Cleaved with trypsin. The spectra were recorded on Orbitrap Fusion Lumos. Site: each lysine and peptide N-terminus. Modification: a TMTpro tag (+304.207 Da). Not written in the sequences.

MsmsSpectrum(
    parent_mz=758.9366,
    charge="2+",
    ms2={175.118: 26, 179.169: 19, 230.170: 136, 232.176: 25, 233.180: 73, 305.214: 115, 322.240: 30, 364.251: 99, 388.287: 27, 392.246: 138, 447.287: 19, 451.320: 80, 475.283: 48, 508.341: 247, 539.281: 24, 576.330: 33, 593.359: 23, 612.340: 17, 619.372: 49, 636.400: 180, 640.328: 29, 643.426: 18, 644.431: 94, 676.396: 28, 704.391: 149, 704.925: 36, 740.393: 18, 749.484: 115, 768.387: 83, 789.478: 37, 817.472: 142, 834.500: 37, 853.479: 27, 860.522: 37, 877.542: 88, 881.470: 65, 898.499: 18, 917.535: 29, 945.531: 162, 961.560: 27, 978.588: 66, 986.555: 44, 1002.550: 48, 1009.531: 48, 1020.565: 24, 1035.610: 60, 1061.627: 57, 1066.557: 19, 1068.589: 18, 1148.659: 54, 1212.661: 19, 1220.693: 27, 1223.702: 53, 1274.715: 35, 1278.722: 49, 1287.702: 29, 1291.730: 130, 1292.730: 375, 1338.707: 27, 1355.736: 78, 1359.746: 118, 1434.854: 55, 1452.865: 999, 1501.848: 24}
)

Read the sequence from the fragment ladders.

The 2+ precursor at m/z 758.9366 corresponds to a neutral mass of 1515.859 Da.

y ladder, read from the C-terminal end, beginning with water plus a proton (19.018):
y1 451.320: +432.302 = K(+304.21)
y2 508.341: +57.021 = G
y3 636.400: +128.059 = Q
y4 749.484: +113.084 = L/I
y5 877.542: +128.058 = Q
y6 978.588: +101.046 = T
From the last y ion to the whole peptide (MH+): 538.28 = possibly M(+15.99) + S, after taking off the terminal +304.21 (order not shown)

Starting from a proton (1.007), the b series reads from the N-terminus:
b1 392.246: +391.239 = S with the terminal +304.21
b2 539.281: +147.035 = M(+15.99)
b3 640.328: +101.047 = T
b4 768.387: +128.059 = Q
b5 881.470: +113.083 = L/I
b6 1009.531: +128.061 = Q
b7 1066.557: +57.026 = G
MH+ - H2O - last b ion: 432.30 = K(+304.21)

Matched to SM(+15.99)TQLQGK, 1515.858 Da calc. The ladders do not distinguish L from I.

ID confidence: secure, 99%
Peak assignments: tag ion (305.214) | a1 (364.251) | b1 (392.246) | y1 (451.320) | b2-CH4SO (475.283) | y2 (508.341) | b2 (539.281) | b3-CH4SO (576.330) | a3 (612.340) | y3-NH3 (619.372) | y3 (636.400) | b3 (640.328) | b4-CH4SO (704.391) | a4 (740.393) | y4 (749.484) | b4 (768.387) | b5-CH4SO (817.472) | a5 (853.479) | y5-NH3 (860.522) | y5 (877.542) | b5 (881.470) | b6-CH4SO (945.531) | y6-NH3 (961.560) | y6 (978.588) | b7-CH4SO (1002.550) | b6 (1009.531) | y7-CH4SO (1061.627) | b7 (1066.557)